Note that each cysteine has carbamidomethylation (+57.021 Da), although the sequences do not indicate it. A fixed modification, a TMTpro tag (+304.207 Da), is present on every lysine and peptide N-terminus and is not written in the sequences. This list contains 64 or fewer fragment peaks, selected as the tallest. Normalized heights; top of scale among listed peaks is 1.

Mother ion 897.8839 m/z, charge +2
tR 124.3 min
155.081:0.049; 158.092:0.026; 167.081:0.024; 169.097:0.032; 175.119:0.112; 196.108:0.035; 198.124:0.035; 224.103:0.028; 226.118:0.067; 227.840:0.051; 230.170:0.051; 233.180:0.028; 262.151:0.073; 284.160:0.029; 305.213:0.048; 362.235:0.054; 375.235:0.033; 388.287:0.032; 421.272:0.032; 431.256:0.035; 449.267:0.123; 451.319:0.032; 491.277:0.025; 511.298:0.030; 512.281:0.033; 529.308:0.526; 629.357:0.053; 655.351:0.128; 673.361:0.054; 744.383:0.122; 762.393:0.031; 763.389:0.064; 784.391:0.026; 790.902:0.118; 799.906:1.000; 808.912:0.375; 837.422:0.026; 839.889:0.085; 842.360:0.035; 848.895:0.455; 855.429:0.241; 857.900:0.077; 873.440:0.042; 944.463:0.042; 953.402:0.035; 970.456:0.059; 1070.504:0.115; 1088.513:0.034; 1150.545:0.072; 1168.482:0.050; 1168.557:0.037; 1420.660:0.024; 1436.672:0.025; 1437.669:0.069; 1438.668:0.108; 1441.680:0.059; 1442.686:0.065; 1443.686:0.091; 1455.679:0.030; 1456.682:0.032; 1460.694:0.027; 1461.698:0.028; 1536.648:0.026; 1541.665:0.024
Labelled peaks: y1 (175.119), y2 (262.151), y3 (375.235), y5 (529.308), y9 (953.402), b1 (362.235), b5 (842.360), y1-NH3 (158.092), y5-H2O (511.298), y5-NH3 (512.281), y7-H3PO4 (655.351), y8-H3PO4 (784.391), y9-H3PO4 (855.429), y10-H3PO4 (970.456), y12-H3PO4 (1168.557), b2-H3PO4 (431.256), b4-H3PO4 (629.357), b5-H3PO4 (744.383), b7-H3PO4 (944.463), b9-H3PO4 (1168.482), precursor-H3PO4^2 (848.895), whole tag (305.213)
Matches:
- GS[Phospho]PTDAEGS[Phospho]PGLSR 55%
- GSPT[Phospho]DAEGS[Phospho]PGLSR 45%
The doubt is over which residue is modified.
Protein: Rho guanine nucleotide exchange factor 40 (ARHGEF40, Q8TER5) | Protein positions: 254-267 | Protein's organism: Homo sapiens | Precursor neutral mass: 1793.753 Da

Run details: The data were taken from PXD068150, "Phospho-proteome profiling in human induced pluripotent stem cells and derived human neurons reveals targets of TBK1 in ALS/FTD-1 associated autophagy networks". The sample material stems from Homo sapiens. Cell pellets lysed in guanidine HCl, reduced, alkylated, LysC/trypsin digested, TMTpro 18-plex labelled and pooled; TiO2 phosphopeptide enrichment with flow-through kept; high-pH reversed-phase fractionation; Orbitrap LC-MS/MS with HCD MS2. Recorded for this sample: method: TMTpro 18-plex, Orbitrap HCD MS2. Cleavage enzyme: trypsin. The spectra were recorded with HCD fragmentation.